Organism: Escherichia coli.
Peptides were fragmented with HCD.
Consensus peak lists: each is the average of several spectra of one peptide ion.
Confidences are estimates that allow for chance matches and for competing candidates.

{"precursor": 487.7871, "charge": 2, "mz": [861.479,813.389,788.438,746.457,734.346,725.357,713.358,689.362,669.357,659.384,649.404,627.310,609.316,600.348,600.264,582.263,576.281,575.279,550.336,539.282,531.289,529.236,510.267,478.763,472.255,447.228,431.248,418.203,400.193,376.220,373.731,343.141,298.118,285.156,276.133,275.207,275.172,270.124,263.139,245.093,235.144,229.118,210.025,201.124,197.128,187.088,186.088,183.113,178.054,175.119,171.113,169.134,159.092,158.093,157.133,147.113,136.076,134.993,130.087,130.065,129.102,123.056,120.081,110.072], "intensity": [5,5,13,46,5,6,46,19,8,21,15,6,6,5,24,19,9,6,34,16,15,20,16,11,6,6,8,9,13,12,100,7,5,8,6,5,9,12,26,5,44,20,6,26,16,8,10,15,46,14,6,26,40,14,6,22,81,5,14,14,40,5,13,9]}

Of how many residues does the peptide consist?
Residue count: 8.

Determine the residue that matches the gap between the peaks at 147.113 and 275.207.
Gap of 128.094 observed, consistent with residue mass 128.095 for lysine (K).

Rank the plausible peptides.
LDPVFQKK (secure, 99%)

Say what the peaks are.
120.08 [Imm-F], 129.10 [y1-H2O], 130.09 [y1-NH3], 147.11 [y1], 201.12 [a2], 229.12 [b2], 275.21 [y2], 373.73 [y6++], 431.25 [y7++], 472.26 [PVFQ internal], 550.34 [y4], 600.35 [PVFQK internal], 649.40 [y5], 746.46 [y6], 861.48 [y7]

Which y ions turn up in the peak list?
y1, y2, y4, y5, y6 and y7.

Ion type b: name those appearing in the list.
b2.

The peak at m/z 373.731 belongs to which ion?
m/z: 373.731 | Ion: y6++ | Description: the last 6 residues (PVFQKK), charge 2+

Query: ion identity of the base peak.
m/z 373.731 = y6++; the last 6 residues (PVFQKK), charge 2+.